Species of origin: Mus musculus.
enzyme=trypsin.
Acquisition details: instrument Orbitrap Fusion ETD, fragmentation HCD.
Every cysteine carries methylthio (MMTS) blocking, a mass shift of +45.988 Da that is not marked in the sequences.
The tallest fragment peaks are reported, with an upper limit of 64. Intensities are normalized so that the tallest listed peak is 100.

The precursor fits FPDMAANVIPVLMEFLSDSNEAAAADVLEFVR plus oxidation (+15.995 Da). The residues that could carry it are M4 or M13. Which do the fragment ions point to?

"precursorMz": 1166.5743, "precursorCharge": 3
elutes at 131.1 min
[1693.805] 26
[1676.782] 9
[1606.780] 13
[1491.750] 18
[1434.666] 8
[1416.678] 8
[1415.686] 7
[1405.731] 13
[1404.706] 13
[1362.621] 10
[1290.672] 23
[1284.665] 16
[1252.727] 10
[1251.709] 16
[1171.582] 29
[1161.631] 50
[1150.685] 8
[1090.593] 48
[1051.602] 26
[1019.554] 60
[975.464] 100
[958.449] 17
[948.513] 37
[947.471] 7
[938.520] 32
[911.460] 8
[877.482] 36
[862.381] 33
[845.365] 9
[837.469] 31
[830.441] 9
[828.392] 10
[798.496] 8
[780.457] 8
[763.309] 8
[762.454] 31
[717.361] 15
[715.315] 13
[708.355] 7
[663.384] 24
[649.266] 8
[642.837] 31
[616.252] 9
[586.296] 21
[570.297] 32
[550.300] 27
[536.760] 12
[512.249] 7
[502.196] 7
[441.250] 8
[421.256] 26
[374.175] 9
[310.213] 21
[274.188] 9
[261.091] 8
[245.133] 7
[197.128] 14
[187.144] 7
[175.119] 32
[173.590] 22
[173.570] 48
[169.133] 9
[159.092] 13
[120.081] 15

Site = M4; peptide = FPDM[+15.9949]AANVIPVLMEFLSDSNEAAAADVLEFVR. There is a fit between b_8+ at 862.381, b_9+ at 975.464 and b_11+ at 1171.582 and M4, and none between b_8+ at 862.381, b_9+ at 975.464 and b_11+ at 1171.582 and M13.

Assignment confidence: 99%
Ion assignments: 975.46 [b_9+]; 1019.55 [y_9+]; 1161.63 [y_11+]; 1090.59 [y_10+]; 948.51 [y_8+]; 877.48 [y_7+]; 862.38 [b_8+]; 175.12 [y_1+]; 570.30 [int(PVLME)]; 762.45 [y_6+]; 1171.58 [b_11+]; 550.30 [y_4+]; 421.26 [y_3+]; 1693.81 [y_16+]; 663.38 [y_5+]; 1290.67 [y_12+]; 310.21 [int(VIP)]; 1491.75 [y_14+]; 1284.67 [b_12+]; 120.08 [F immonium]; 717.36 [int(PVLMEF)]; 197.13 [int(PV)]; 1404.71 [y_13+]; 1606.78 [y_15+]; 1676.78 [y_16-NH3+]; 274.19 [y_2+]; 374.18 [int(LME)]; 169.13 [int(PV-CO)]; 911.46 [b_9-CH4SO+]; 649.27 [b_6+]; 763.31 [b_7+]; 261.09 [int(ME)]; 245.13 [b_2+]; 947.47 [a_9+]; 502.20 [int(PDM[+15.9949]AA)]